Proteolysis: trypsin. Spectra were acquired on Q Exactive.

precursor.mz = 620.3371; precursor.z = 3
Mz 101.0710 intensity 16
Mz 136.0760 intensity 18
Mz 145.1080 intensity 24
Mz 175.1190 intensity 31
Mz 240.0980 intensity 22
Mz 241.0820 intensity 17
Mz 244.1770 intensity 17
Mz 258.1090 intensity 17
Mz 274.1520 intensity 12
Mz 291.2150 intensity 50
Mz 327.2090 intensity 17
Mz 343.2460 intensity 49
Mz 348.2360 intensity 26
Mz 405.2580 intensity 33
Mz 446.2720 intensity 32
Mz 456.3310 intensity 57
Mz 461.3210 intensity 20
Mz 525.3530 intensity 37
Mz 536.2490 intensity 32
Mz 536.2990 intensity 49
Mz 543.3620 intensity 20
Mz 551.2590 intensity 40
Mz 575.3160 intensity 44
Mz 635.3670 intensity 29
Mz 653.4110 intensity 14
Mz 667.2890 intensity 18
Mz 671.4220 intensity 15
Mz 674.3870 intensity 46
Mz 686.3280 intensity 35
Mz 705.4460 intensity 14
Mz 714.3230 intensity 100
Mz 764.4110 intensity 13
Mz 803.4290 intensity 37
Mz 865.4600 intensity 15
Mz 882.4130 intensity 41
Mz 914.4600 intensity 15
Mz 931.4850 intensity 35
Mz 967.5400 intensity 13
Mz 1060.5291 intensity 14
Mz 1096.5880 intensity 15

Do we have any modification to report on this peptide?
The answer is yes: an iTRAQ 4-plex tag on the N-terminus.

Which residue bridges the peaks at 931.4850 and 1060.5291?
The gap equals 129.0441 and corresponds to glutamate (E), which has a residue mass of 129.0426.

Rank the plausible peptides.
{"[iTRAQ4plex]-VVLSQQEQEVESALR": "99%"}

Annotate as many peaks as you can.
* 456.33 = b3+
* 343.25 = b2+
* 674.39 = y6+
* 575.32 = y5+
* 525.35 = b4-H2O+
* 803.43 = y7+
* 931.49 = y8+
* 446.27 = y4+
* 175.12 = y1+
* 145.11 = intact tag
* 240.10 = internal QE-H2O
* 543.36 = b4+
* 244.18 = b1+
* 258.11 = internal QE
* 101.07 = imm. Q
* 671.42 = b5+
* 914.46 = y8-NH3+
* 653.41 = b5-H2O+
* 1060.53 = y9+